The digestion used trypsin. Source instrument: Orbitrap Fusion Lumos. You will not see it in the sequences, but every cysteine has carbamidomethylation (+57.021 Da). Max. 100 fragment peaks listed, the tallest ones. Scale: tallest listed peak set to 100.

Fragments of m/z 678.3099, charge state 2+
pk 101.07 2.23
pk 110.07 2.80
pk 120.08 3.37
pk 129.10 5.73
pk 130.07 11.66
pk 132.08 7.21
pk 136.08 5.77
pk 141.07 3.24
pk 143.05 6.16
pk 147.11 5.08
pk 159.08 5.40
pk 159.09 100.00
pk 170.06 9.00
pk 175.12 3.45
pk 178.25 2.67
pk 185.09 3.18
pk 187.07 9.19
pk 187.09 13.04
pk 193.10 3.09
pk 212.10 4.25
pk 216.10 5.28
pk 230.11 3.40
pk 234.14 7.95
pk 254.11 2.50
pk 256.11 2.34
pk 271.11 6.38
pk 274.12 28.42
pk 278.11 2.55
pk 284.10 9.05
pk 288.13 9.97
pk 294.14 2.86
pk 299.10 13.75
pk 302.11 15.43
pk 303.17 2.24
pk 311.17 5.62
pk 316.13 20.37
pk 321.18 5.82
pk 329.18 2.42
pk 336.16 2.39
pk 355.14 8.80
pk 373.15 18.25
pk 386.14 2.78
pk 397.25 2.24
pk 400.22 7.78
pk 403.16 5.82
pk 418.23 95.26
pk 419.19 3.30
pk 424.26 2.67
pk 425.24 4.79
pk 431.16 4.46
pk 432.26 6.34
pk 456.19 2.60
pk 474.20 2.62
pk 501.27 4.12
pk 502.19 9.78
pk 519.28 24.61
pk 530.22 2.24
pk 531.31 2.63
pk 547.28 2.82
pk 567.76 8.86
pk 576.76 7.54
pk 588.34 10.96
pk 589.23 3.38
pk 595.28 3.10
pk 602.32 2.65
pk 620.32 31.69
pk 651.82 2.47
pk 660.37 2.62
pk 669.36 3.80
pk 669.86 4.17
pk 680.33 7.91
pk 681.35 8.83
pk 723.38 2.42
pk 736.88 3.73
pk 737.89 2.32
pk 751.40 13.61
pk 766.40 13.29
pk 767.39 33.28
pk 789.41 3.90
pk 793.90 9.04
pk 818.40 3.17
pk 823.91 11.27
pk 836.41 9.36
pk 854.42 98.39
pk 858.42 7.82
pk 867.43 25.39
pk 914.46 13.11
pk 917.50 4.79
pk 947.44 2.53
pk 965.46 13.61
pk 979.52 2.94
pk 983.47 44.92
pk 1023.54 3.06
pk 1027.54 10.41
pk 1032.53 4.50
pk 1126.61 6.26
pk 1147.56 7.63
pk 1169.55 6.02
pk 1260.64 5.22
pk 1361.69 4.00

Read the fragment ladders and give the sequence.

The 2+ precursor at m/z 678.3099 corresponds to a neutral mass of 1354.605 Da.

The y series goes from the C-terminus, and its starting value is water plus a proton (19.018):
y1 147.11: +128.09 = K
y2 234.14: +87.03 = S
y3 321.18: +87.04 = S
y4 418.23: +97.05 = P
y5 519.28: +101.05 = T
y6 620.32: +101.04 = T
y7 767.39: +147.07 = F
y8 854.42: +87.03 = S
y9 983.47: +129.05 = E
y10 1169.55: +186.08 = W
MH+ - last y ion: 186.06 = possibly W, or A + D, or E + G

b series, N-terminal end first, starting from the mass of a proton (1.007):
b? 187.07: +186.06 = possibly W, or A + D, or E + G
b? 373.15: +186.08 = W
b? 502.19: +129.04 = E
b? 589.23: +87.04 = S

The steps fix <186.06>WESFTTPSSK, where a mass stands for residues that they leave open.

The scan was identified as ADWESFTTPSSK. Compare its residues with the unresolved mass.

186.06 Da is AD, whose residues add up to 186.064.
Its calculated mass is 1354.604 Da, and the precursor gives 1354.605.

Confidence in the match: 99%
Peak identities:
120.08 → immonium F
129.10 → y1-H2O
147.11 → y1
159.08 → a2
159.09 → immonium W
185.09 → int PS
187.07 → b2
234.14 → y2
288.13 → int WE-CO
303.17 → y3-H2O
316.13 → int WE
321.18 → y3
336.16 → int SFT
355.14 → b3-H2O
373.15 → b3
400.22 → y4-H2O
403.16 → int WES
418.23 → y4
431.16 → int DWE
474.20 → a4
501.27 → y5-H2O
502.19 → b4
519.28 → y5
576.76 → y10-NH3++
589.23 → b5
602.32 → y6-H2O
620.32 → y6
767.39 → y7
836.41 → y8-H2O
854.42 → y8
965.46 → y9-H2O
983.47 → y9
1169.55 → y10
Apparently also in the isolation window: DWSNGLTLDDKEIDKER, 3+, precursor 678.66. Ions: y1 175.12, b2 302.11, y3 432.26, y4 547.28, y5 660.37, y6 789.41, y7 917.50, y8 1032.53, y9 1147.56, y10 1260.64, y11 1361.69